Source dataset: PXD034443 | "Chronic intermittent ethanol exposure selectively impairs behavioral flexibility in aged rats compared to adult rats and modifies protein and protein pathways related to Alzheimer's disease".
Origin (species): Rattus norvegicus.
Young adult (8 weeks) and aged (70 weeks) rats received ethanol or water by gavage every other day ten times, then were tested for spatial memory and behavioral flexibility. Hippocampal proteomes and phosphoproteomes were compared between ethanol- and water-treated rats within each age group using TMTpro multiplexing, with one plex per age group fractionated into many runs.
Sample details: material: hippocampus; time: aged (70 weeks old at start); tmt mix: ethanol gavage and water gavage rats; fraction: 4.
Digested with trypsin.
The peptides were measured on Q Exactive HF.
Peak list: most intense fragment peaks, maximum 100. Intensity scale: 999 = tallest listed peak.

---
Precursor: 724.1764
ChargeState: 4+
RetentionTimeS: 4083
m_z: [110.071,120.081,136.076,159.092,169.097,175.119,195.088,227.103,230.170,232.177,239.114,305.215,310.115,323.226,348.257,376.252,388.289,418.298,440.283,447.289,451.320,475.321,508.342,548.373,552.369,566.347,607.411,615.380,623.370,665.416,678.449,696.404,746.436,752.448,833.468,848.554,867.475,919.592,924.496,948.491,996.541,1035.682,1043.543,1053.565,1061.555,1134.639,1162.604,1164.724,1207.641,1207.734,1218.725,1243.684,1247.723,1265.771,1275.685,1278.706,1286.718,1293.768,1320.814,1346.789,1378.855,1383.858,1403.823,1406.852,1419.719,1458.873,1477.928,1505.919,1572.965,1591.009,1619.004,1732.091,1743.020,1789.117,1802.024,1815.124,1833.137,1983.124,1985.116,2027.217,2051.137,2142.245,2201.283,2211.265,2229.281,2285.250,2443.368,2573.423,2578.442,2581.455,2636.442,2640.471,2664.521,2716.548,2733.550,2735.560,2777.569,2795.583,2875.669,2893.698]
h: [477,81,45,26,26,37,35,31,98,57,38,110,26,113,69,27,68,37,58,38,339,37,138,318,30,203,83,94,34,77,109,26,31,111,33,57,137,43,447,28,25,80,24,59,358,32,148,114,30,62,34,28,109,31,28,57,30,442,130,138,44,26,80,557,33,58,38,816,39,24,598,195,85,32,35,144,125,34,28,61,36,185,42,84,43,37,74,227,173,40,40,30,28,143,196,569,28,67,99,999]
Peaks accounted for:
451.320  y1
566.347  y2
665.416  y3
752.448  y4
867.475  y5
924.496  y6
1061.555  y7
1162.604  y8
1275.685  y9
475.321  b2
1035.682  b4
1164.724  b5
1293.768  b6
1406.852  b7
1505.919  b8
1619.004  b9
1732.091  b10
1833.137  b11
2027.217  b13
2142.245  b14
2229.281  b15
2443.368  b17
1043.543  y7-H2O
1815.124  b11-H2O
2211.265  b15-H2O
1265.771  a6
1378.855  a7
1477.928  a8
1591.009  a9
2201.283  a15
2893.698  p
195.088  internal-HG
239.114  internal-TH
310.115  internal-HGD
110.071  imm(H)
305.215  whole tag
Rank 1: (+304.21)-GLQK(+304.21)EEIVLLTHGDSVDK(+304.21) 0.98
Modified residues: a TMTpro tag on the N-terminus, a TMTpro tag on K4 and a TMTpro tag on K18
Chemical formula: C110[13C]21H220N26[15N]6O39
Precursor error: +0.8 ppm
Share of listed intensity explained: 61%
Bond coverage: 15 of 17
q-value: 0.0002
Protein: GMP synthase [glutamine-hydrolyzing] (Gmps, Q4V7C6)
Location: 142-159
Organism: Rattus norvegicus